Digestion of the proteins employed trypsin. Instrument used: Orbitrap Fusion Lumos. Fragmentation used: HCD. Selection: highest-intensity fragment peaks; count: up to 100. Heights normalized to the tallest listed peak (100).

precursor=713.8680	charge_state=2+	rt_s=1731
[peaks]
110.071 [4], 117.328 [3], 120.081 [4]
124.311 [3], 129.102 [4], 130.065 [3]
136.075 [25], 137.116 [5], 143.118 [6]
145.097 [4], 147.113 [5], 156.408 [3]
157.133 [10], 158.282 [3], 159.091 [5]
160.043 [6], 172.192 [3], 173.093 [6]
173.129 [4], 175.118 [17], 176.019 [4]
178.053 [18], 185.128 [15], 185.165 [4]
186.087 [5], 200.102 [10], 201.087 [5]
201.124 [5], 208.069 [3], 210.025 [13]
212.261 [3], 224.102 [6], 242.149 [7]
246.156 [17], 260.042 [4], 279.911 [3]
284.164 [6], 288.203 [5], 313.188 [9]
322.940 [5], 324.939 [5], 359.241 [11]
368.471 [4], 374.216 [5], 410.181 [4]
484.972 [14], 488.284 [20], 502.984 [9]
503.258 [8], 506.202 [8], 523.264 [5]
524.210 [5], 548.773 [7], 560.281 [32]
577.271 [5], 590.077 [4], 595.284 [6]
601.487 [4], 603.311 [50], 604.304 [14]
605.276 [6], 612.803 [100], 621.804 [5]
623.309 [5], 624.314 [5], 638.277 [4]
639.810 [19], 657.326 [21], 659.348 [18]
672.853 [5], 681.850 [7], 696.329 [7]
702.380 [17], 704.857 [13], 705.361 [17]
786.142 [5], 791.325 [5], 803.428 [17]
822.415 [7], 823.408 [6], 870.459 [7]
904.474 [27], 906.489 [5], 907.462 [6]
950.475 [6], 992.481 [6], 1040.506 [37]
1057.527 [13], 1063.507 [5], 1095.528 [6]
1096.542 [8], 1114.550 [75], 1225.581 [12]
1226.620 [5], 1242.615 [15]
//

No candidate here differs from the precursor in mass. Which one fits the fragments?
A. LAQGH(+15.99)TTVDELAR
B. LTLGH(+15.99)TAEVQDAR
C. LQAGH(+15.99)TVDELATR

A.

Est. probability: 0.90
Fragment matches: 110.07: imm. H, 157.13: a_2, 173.13: int TV-CO, 175.12: y_1, 185.13: b_2, 186.09: int QG, 200.10: int AQ, 201.12: int TV, 246.16: y_2, 313.19: b_3, 359.24: y_3, 410.18: int AQGH(+15.99), 488.28: y_4, 523.26: b_5, 548.77: y_10-H2O++, 603.31: y_5, 612.80: y_11-H2O++, 621.80: y_11++, 624.31: b_6, 657.33: y_12++, 702.38: y_6, 704.86: prec-H2O++, 705.36: prec-NH3++, 803.43: y_7, 904.47: y_8, 1040.51: y_9-NH3, 1057.53: y_9, 1096.54: y_10-H2O, 1114.55: y_10, 1225.58: y_11-NH3, 1242.62: y_11